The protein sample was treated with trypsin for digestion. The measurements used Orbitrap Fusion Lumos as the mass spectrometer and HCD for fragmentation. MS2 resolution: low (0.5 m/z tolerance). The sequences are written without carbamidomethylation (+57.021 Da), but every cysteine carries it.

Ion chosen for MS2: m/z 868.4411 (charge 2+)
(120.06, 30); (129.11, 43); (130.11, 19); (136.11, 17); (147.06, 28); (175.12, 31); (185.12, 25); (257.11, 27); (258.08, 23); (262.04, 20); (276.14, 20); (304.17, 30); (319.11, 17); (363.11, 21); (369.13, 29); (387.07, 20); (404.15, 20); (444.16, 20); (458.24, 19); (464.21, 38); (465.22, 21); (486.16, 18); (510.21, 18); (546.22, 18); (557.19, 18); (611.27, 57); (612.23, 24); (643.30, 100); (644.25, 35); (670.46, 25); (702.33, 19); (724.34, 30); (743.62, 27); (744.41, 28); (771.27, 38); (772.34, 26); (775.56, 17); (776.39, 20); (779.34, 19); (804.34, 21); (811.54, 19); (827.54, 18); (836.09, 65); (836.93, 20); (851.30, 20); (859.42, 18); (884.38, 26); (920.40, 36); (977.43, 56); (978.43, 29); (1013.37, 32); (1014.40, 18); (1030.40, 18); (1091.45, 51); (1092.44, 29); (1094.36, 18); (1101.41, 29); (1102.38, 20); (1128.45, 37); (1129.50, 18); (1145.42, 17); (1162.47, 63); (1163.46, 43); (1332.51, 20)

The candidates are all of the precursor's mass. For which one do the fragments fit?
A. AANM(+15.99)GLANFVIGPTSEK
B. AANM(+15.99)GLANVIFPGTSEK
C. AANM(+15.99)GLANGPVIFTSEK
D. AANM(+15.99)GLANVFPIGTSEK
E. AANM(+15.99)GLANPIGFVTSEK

Result: C, AANM(+15.99)GLANGPVIFTSEK.

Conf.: very high, 99%
Labelled peaks: 120.06 = imm. F, 129.11 = y1-H2O, 147.06 = y1, 257.11 = b3, 276.14 = y2, 363.11 = y3, 387.07 = b4-NH3, 404.15 = b4, 444.16 = b5-NH3, 464.21 = y4, 546.22 = a6 or y10^2, 557.19 = b6-NH3, 611.27 = y5, 612.23 = y5 13C, 724.34 = y6, 859.42 = precursor-H2O^2, 920.40 = y8, 977.43 = y9, 978.43 = y9 13C, 1091.45 = y10, 1092.44 = y10 13C, 1162.47 = y11, 1163.46 = y11 13C, 1332.51 = y13